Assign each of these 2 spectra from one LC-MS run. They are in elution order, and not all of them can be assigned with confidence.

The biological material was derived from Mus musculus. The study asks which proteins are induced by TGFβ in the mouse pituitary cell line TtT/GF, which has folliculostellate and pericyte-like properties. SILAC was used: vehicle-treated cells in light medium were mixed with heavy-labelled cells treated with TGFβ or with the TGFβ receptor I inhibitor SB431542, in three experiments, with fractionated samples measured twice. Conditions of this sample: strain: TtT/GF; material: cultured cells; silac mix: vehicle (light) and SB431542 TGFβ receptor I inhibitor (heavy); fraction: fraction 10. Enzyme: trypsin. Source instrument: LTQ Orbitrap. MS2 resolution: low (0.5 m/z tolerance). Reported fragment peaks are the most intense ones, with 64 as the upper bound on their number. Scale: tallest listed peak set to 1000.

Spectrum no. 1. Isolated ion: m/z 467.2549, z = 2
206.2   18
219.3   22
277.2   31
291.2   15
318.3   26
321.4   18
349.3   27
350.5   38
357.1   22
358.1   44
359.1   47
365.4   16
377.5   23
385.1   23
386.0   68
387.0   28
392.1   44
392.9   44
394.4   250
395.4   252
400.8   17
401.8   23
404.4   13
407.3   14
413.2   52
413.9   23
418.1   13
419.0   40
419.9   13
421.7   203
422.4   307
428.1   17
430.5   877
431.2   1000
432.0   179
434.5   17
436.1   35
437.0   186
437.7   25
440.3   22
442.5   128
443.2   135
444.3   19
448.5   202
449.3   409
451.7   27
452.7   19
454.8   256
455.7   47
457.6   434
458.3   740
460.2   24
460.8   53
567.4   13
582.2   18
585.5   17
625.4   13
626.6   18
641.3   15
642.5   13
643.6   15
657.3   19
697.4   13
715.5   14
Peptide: no confident match

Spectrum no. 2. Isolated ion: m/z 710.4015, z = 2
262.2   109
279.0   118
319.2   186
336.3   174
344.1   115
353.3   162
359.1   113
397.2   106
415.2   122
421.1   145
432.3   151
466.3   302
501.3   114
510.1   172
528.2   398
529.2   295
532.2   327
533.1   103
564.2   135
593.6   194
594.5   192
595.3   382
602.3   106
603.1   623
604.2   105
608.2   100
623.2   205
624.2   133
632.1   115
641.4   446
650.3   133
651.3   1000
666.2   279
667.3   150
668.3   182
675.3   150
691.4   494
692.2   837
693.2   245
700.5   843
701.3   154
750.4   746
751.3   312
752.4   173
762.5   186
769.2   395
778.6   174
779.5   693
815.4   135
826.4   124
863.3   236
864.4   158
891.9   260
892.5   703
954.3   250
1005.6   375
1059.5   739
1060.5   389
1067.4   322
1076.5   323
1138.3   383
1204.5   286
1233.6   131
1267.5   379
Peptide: SQQALLQGQLAEK(+6.02)
ID confidence: confident
Modifications: a heavy SILAC label on K13
Calculated monoisotopic mass: 1418.7825 Da
Bonds covered: 11 of 12
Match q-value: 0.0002
From protein: General vesicular transport factor p115 (Uso1, Q9Z1Z0)
Assigned peaks: 344.1 = b3, 353.3 = y3, 397.2 = b4-H2O, 415.2 = b4, 466.3 = y4, 510.1 = b5-H2O, 528.2 = b5, 603.1 = y11++, 623.2 = b6-H2O, 641.4 = b6, 651.3 = y6, 769.2 = b7, 779.5 = y7, 826.4 = b8, 892.5 = y8, 954.3 = b9, 1005.6 = y9, 1067.4 = b10, 1076.5 = y10, 1138.3 = b11, 1204.5 = y11, 1267.5 = b12